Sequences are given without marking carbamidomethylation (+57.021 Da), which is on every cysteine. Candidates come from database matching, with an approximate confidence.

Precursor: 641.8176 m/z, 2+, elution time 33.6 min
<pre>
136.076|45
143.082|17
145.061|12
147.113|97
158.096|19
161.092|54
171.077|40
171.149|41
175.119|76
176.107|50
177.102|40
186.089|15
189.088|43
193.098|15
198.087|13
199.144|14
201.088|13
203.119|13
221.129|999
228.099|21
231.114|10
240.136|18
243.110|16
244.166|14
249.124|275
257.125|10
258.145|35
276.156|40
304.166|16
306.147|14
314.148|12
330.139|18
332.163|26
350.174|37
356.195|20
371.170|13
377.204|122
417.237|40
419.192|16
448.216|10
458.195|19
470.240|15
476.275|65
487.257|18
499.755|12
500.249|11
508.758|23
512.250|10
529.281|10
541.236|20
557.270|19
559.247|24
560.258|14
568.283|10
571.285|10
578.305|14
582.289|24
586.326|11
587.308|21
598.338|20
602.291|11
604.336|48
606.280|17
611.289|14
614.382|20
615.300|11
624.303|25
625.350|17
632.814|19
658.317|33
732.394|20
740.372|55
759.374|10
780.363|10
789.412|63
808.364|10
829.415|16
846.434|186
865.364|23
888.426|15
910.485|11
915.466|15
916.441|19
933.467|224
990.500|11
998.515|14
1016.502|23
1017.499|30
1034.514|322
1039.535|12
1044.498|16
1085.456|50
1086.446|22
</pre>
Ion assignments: 147.113 [y(1)+ +K] | 276.156 [y(2)+ +E] | 377.204 [y(3)+ +T] | 476.275 [y(4)+ +V] | 604.336 [y(5)+ +Q] | 732.394 [y(6)+ +Q] | 789.412 [y(7)+ +G] | 846.434 [y(8)+ +G] | 933.467 [y(9)+ +S] | 1034.514 [y(10)+ +T] | 249.124 [b(2)+ +TF] | 350.174 [b(3)+ +T] | 258.145 [y(2)-H2O+] | 586.326 [y(5)-H2O+] | 587.308 [y(5)-NH3+] | 829.415 [y(8)-NH3+] | 916.441 [y(9)-NH3+] | 1016.502 [y(10)-H2O+] | 508.758 [y(10)-H2O++] | 582.289 [y(11)-H2O++] | 231.114 [b(2)-H2O+] | 332.163 [b(3)-H2O+] | 419.192 [b(4)-H2O+] | 888.426 [b(9)-H2O+] | 221.129 [a(2)+] | 632.814 [parent-H2O++] | 145.061 [int SG] | 161.092 [int TS-CO] | 171.077 [int TS-H2O] | 186.089 [int GQ] | 189.088 [int TS] | 243.110 [int GGQ] | 257.125 [int QQ] | 314.148 [int GQQ] | 330.139 [int SGGQ] | 356.195 [int QQV] | 371.170 [int GGQQ]
Top candidate: TFTSGGQQVTEK
Reliability: confident
Next best: -
Molecular formula: C54H87N15O21
Calculated mass: 1281.6201 Da
Precursor error: +0.4 ppm
Intensity explained: 72%
Bonds covered: 10 of 11
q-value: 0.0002
Order taken from the database: T1-F2

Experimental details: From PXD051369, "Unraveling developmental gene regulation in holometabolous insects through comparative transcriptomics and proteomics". The sample originates from Bombyx mori. Sample conditions: material: whole animal; time: pupa, day 3 post-pupation; stage: pupa. Proteins were cut into peptides with trypsin. Fragment spectra were generated by HCD and measured on Orbitrap Exploris 480.